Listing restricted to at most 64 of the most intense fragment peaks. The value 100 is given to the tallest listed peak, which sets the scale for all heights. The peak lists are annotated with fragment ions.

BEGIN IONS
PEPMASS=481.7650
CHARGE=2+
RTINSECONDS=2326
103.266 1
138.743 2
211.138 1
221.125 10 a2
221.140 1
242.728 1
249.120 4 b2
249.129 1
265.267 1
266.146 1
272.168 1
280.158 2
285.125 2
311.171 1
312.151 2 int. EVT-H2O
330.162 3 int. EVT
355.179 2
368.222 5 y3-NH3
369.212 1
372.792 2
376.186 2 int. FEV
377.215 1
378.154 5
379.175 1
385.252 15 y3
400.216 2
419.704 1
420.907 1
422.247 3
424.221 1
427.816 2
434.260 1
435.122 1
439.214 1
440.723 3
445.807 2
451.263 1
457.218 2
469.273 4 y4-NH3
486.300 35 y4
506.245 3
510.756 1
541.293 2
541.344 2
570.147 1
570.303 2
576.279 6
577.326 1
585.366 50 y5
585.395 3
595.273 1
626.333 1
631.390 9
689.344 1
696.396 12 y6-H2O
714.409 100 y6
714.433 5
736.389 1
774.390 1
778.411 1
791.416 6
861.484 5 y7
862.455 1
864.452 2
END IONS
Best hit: TFEVTPIR (prob. 0.99)
Modified residues: none; Elemental formula: C44H71N11O13; Intensity explained: 70%; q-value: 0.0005; Protein: Delta(14)-sterol reductase LBR (LBR, Q14739); Neutral mass: 961.515 Da

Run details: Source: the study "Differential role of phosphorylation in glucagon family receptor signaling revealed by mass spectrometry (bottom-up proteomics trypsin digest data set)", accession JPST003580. The sample material stems from Homo sapiens. Sample conditions: strain: FreeStyle 293-F; material: cells; treatment: vehicle (DMSO); time: 10 min. Digestion of the proteins employed trypsin.